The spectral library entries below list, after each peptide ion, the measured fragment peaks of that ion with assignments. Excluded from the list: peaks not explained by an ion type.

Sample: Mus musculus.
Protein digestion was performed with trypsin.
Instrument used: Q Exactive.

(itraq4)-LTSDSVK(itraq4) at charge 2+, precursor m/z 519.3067
145.108 53 tag ion
230.198 13 a1
258.193 17 b1
290.098 2 internal SDS
291.215 100 y1
359.241 4 b2
390.284 22 y2
391.146 3 internal TSDS
428.263 4 b3-H2O
446.273 3 b3
459.306 4 y3-H2O
477.316 63 y3
510.303 14 prec-H2O²⁺
543.290 4 b4-H2O
561.301 24 b4
592.344 13 y4
630.323 8 b5-H2O
648.334 10 b5
661.367 3 y5-H2O
679.377 23 y5
729.392 4 b6-H2O
747.401 2 b6
762.414 6 y6-H2O
780.423 55 y6
Confidence in the match: high

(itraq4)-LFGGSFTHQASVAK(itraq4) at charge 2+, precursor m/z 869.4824
110.071 32 imm(H)
120.080 7 imm(F)
145.109 100 tag ion
230.198 28 a1
239.113 10 internal TH
258.193 46 b1
266.124 20 internal HQ
291.214 83 y1
337.161 8 internal HQA
362.251 83 y2
367.171 8 internal THQ
405.262 7 b2
461.320 25 y3
462.283 12 b3
519.304 26 b4
548.353 39 y4
578.342 16 a5
588.327 24 b5-H2O
601.379 7 y5-H2O
606.339 29 b5
619.389 47 y5
725.410 9 a6
729.438 8 y6-H2O
730.423 21 y6-NH3
735.396 22 b6-H2O
747.448 30 y6
753.410 14 b6
836.441 25 b7-H2O
854.453 21 b7
884.506 36 y7
963.513 8 a8
985.552 9 y8
991.512 12 b8
1119.561 12 b9
1333.708 9 y12
1480.769 11 y13
Confidence in the match: high

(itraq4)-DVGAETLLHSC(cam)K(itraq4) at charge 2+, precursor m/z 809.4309
110.071 16 imm(H)
145.109 17 tag ion
260.136 85 b1
291.214 30 y1
331.210 16 a2
359.205 14 b2
416.226 42 b3
451.246 53 y2
459.269 10 a4
487.263 40 b4
520.262 6 y3-H2O
538.277 100 y3
588.313 9 a5
616.306 41 b5
657.328 9 y4-H2O
675.336 63 y4
699.345 32 b6-H2O
717.353 36 b6
770.409 7 y5-H2O
788.419 35 y5
812.429 19 b7-H2O
830.440 13 b7
901.506 11 y6
943.520 11 b8
1002.549 13 y7
1131.591 13 y8
1259.658 15 y10
Confidence in the match: high